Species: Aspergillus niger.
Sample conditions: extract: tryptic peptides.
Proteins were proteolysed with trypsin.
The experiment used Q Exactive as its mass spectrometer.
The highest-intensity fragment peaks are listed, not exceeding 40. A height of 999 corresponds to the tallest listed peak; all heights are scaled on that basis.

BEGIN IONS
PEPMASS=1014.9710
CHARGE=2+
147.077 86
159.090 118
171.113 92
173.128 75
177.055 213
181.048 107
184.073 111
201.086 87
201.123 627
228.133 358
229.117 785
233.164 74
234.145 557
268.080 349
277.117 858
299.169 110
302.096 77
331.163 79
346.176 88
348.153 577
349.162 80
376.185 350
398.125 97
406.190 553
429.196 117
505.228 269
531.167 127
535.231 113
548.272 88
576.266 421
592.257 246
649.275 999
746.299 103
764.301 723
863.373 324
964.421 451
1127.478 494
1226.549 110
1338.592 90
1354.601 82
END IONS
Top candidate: DLFEAVQVYTVDGGEGDSK - secure
Chemical formula: C88H133N21O34
Matched intensity: 85%
Ions assigned:
649.275: y7
277.117: int(FE)
229.117: b2
764.301: y8
201.123: a2
348.153: int(FEA)
234.145: y2
406.190: y4
1127.478: y11
964.421: y10
576.266: b5
228.133: int(VQ)
376.185: b3
863.373: y9
505.228: b4
592.257: y6
535.231: y5
299.169: int(AVQ)
1226.549: y12
746.299: y8-H2O
171.113: int(AV)
548.272: a5
201.086: int(EA)
1354.601: y13
331.163: y3-H2O
302.096: int(EGD)